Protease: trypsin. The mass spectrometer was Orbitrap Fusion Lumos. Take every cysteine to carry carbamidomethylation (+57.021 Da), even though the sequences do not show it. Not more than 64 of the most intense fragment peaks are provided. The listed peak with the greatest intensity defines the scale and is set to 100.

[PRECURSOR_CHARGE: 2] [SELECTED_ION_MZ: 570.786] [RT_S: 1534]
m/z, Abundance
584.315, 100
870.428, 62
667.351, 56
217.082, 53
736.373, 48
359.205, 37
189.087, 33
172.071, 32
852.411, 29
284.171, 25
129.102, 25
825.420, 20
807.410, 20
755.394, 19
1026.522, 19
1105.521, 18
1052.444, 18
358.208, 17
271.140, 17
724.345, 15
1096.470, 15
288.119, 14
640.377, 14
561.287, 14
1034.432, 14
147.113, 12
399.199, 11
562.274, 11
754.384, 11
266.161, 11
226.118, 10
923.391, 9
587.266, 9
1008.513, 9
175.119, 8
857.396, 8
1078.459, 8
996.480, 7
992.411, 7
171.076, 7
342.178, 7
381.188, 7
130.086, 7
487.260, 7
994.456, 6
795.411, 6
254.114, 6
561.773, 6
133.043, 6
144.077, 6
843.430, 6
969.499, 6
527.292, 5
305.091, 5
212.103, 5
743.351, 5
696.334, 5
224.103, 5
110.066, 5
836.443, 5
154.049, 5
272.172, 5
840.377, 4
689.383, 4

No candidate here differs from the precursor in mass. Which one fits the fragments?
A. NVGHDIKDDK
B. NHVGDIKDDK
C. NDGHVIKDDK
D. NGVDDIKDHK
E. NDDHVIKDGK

It is D, NGVDDIKDHK. Matched b and y ions per candidate: 5 for A, 3 for B, 4 for C, 12 for D and 3 for E.

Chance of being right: 99%
Fragment matches: 129.102 y1-H2O; 130.086 y1-NH3; 144.077 a2; 147.113 y1; 172.071 b2; 254.114 b3-NH3; 266.161 y2-H2O; 271.140 b3; 284.171 y2; 381.188 y3-H2O; 399.199 y3; 527.292 y4; 561.773 p-H2O(2+); 562.274 p-NH3(2+); 640.377 y5; 840.377 b8-NH3; 852.411 y7-H2O; 857.396 b8; 870.428 y7; 969.499 y8; 994.456 b9; 1008.513 y9-H2O; 1026.522 y9
Further peaks fit a co-eluting peptide: SGCFKPETSK, charge 2, m/z 570.77; its peaks: 305.091 b3; 561.287 y5; 689.383 y6; 996.480 y8